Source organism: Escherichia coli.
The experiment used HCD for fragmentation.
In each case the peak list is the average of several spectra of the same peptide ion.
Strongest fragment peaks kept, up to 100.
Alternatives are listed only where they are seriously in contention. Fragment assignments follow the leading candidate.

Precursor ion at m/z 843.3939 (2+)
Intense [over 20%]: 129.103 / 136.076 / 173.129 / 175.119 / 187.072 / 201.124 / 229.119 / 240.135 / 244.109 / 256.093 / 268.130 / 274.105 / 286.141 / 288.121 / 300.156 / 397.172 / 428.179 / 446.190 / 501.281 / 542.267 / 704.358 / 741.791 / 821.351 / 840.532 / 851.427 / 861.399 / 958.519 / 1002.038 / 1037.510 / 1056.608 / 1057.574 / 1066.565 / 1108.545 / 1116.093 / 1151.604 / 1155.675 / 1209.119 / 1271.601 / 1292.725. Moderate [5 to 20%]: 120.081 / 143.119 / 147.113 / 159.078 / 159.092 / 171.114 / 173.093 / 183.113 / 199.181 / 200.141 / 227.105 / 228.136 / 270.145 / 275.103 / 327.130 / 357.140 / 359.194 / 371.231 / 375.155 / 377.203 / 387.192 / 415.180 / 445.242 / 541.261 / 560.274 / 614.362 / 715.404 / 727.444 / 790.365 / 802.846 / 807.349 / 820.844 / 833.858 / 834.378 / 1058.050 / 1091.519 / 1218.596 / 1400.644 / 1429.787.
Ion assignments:
- F immonium, 120.081
- y1-H2O, 129.103
- Y immonium, 136.076
- y1, 147.113
- a2, 159.078
- W immonium, 159.092
- b2, 187.072
- b3-H2O, 268.130
- b3, 286.141
- y3-H2O, 359.194
- y3, 377.203
- a4, 387.192
- b4-H2O, 397.172
- b4, 415.180
- y6, 704.358
- p-H2O++, 834.378
- y7, 851.427
- y8, 1037.510
- y9-NH3, 1091.519
- y9, 1108.545
- y10, 1271.601
- y11, 1400.644
Rank 1: EGVEYAWFNNVETK [near certain]
Chemical formula: C77H108N18O25 | Calculated mass: 1684.7733 Da | Intensity explained: 27% | Source protein: Respiratory nitrate reductase 1 beta chain (narH, P11349) | Position in protein: 34-47 | Species: Escherichia coli | Order not shown by the fragments: E1-G2, N9-V11, E12-T13